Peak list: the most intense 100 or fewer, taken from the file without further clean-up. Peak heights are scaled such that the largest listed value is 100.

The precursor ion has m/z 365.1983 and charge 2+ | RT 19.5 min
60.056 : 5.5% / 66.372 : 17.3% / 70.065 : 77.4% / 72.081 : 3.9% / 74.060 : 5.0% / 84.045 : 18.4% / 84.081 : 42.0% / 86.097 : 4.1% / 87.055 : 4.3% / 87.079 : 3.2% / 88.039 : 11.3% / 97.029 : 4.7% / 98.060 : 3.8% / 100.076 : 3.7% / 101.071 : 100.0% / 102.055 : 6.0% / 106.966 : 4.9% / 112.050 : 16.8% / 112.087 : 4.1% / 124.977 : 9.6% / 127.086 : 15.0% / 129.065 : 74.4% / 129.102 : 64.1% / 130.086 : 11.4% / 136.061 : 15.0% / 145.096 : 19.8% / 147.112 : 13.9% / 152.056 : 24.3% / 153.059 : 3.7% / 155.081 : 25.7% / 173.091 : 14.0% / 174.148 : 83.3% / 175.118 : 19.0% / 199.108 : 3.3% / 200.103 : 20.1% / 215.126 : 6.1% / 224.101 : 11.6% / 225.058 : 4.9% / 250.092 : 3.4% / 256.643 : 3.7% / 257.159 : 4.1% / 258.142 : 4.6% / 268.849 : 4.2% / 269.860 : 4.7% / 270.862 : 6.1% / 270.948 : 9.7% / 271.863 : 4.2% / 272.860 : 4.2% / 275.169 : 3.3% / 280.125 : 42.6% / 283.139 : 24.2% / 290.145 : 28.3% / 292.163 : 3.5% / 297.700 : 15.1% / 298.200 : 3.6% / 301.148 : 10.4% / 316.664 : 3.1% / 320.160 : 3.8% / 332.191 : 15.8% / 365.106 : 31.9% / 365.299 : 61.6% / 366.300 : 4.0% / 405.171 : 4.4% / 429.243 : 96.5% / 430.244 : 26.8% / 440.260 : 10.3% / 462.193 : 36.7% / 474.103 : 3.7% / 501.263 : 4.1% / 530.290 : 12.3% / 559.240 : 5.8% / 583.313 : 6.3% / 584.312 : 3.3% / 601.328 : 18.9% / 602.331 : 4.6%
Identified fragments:
| m/z | ion |
|---|---|
| 70.065 | Imm-P |
| 74.060 | Imm-T |
| 84.045 | Imm-Q-17 |
| 84.081 | Imm-K-17 |
| 101.071 | a2 |
| 127.086 | internal-PG-28 |
| 129.065 | b2 |
| 129.102 | y1-18 |
| 130.086 | y1-17 |
| 145.096 | internal-AT-28 |
| 147.112 | y1 |
| 155.081 | internal-PG |
| 173.091 | internal-AT |
| 199.108 | internal-TP |
| 200.103 | b3 |
| 215.126 | y4^2 |
| 256.643 | y5-18^2 |
| 257.159 | y2-18 |
| 258.142 | y2-17 |
| 275.169 | y2 |
| 283.139 | b4-18 |
| 292.163 | y6-18^2 |
| 301.148 | b4 |
| 332.191 | y3 |
| 429.243 | y4 |
| 430.244 | y4 iso1 |
| 530.290 | y5 |
| 583.313 | y6-18 |
| 584.312 | y6-18 iso1 |
| 601.328 | y6 |
| 602.331 | y6 iso1 |
Shortlist:
#1 GAATPGQK | 99%
Elemental formula: C30H52N10O11; Theoretical neutral mass: 728.3817 Da; Precursor mass error: +0.5 ppm; Explained intensity: 57%; Bond coverage: 6 of 7; Observed mass: 728.382 Da

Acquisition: Species listed for the study: Macaca mulatta and Rattus norvegicus. Peptides were generated by digestion with trypsin. Spectra from Q Exactive.